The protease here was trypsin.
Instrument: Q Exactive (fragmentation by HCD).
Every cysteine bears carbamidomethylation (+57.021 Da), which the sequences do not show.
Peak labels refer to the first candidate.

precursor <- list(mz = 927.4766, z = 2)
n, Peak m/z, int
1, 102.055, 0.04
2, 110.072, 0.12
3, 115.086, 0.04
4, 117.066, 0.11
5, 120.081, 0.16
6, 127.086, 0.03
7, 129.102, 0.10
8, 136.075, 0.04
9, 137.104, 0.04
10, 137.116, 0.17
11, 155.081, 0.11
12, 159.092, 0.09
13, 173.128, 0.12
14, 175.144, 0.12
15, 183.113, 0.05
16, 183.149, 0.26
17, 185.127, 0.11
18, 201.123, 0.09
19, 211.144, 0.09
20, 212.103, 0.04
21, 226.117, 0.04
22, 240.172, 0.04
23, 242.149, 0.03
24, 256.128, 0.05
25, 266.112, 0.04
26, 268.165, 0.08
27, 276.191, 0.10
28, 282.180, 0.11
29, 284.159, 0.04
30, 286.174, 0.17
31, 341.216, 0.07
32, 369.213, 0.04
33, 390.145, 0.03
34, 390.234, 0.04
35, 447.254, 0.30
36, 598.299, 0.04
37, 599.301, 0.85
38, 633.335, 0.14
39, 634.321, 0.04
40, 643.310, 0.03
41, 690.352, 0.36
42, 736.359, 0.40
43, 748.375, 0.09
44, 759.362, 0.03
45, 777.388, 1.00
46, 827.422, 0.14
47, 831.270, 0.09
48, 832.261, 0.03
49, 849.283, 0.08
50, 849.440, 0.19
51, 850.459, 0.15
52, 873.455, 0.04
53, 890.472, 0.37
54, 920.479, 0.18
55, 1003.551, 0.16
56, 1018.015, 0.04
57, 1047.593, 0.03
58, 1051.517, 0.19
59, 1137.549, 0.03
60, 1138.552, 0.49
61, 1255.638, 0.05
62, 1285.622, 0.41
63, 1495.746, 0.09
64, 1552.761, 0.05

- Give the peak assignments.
  imm. E (102.055), imm. H (110.072), imm. F (120.081), internal GP-CO (127.086), internal GP (155.081), a(2) (173.128), b(2)-H2O (183.113), internal PI-CO (183.149), y(1) (185.127), b(2) (201.123), internal PI (211.144), internal TGP (256.128), y(2)-H2O (268.165), b(3)-H2O (284.159), y(2) (286.174), internal TGPI (369.213), y(5) (599.301), y(11)(2+) (643.310), y(6) (736.359), y(13)(2+) (748.375), y(15)(2+) (827.422), y(7) (849.440), y(8) (920.479), y(9) (1051.517), y(10) (1138.552), b(12) (1255.638), y(11) (1285.622), y(13) (1495.746), y(14) (1552.761)

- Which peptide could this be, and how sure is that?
  VTTGPIFSMALHPSETR[Label:13C(6)15N(4)] (99%)

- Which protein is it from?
  WD repeat-containing protein 76 (WDR76, Q9H967), residues 311 to 327.

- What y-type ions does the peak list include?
  y1, y2, y5, y6, y7, y8, y9, y10, y11, y13, y14 and y15.

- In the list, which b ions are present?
  b2 and b12.

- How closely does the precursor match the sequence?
  Calculated m/z 927.4763 implies an error of +0.3 ppm.